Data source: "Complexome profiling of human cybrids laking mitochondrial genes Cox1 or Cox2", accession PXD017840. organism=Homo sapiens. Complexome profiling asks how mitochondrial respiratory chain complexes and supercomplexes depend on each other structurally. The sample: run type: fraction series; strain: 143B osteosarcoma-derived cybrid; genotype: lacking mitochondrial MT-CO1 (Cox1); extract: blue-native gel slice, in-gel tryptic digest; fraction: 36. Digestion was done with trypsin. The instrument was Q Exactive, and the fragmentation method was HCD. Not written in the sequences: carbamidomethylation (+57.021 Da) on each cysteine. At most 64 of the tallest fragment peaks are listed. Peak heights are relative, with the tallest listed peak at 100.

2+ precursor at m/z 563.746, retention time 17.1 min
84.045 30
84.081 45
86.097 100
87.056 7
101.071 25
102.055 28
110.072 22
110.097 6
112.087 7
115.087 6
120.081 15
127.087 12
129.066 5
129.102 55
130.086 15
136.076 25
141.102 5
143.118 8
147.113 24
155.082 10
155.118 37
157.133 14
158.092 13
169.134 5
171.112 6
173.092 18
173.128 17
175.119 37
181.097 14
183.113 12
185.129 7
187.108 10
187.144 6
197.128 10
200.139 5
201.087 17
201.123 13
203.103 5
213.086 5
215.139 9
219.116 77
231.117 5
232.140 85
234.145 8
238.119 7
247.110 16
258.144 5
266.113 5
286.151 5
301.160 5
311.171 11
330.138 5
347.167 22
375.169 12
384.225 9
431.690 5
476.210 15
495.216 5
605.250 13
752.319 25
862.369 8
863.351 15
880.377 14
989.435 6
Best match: M[Oxidation]VQFEEN[Deamidated]GR
Confidence: almost certain
Other contenders: none
Modifications: oxidation on M1 and deamidation on N7; Molecular formula: C46H71N13O18S; Matched intensity: 45%; Bonds covered: 7 of 8; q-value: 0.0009; Protein's organism: Homo sapiens; Residues the ladder does not order: M1-V2
Annotation:
- 84.045: E-H2O immonium
- 101.071: Q immonium
- 102.055: E immonium
- 112.087: R-NH3 immonium
- 120.081: F immonium
- 158.092: y1-NH3
- 175.119: y1
- 183.113: b2-CH4SO
- 219.116: a2
- 232.140: y2
- 247.110: b2
- 311.171: b3-CH4SO
- 330.138: y3-NH3
- 347.167: y3
- 375.169: b3
- 431.690: y7-H2O 2+
- 476.210: y4
- 605.250: y5
- 752.319: y6
- 862.369: y7-H2O
- 863.351: y7-NH3
- 880.377: y7